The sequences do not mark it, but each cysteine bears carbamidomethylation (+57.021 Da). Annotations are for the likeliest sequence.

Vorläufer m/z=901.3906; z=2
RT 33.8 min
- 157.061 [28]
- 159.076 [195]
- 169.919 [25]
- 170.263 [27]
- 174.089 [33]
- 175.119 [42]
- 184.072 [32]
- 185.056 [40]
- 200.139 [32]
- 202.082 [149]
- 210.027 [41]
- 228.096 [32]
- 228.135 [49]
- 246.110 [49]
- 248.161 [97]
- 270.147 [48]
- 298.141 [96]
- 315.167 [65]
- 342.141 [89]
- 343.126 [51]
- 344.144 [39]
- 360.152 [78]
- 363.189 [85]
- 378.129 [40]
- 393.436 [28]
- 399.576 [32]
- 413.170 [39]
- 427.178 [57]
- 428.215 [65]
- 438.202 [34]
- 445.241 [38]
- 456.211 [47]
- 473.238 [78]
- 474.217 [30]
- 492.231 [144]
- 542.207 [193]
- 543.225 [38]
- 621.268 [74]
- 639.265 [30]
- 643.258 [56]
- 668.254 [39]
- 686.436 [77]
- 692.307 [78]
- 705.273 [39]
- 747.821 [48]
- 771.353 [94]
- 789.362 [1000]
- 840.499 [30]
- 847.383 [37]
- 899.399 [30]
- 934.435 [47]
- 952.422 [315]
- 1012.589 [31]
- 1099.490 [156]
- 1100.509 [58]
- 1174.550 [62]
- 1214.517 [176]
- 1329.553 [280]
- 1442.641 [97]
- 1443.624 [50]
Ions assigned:
248.161,y2 +TK
363.189,y3 +D
492.231,y4 +E
621.268,y5 +E
692.307,y6 +A
789.362,y7 +P
952.422,y8 +Y
1099.490,y9 +F
1214.517,y10 +D
1329.553,y11 +D
1442.641,y12 +L
159.076,b2 +SA
246.110,b3 +S
360.152,b4 +N
473.238,b5 +L
474.217,y4-H2O
771.353,y7-H2O
228.096,b3-H2O
342.141,b4-H2O
343.126,b4-NH3
456.211,b5-NH3
445.241,a5
174.089,internal-SN-CO
184.072,internal-SN-H2O
200.139,internal-NL-CO
202.082,internal-SN
228.135,internal-NL
298.141,internal-PAE
315.167,internal-SNL
344.144,internal-LDD
378.129,internal-DDF
542.207,internal-PAEED
643.258,internal-PAEEDT
Best candidate: SASNLDDFYPAEEDTK
Est. probability: 99%
Calculated mass: 1800.7690 Da | Precursor error: -1.3 ppm | Matched intensity: 78% | Backbone bonds with an ion: 13 of 15 | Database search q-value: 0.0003 | Source protein: Pericentriolar material 1 protein (PCM1, Q15154) | Protein positions: 692-707

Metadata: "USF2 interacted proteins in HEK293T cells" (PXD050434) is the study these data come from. organism=Homo sapiens. The sample: strain: HEK293T; material: cells; genotype: overexpression of GFP-USF2; treatment: GFP-Trap pull-down (bait GFP-USF2); extract: GFP-Trap eluate. The protease here was trypsin. The instrument was Orbitrap Exploris 240, and the fragmentation method was HCD.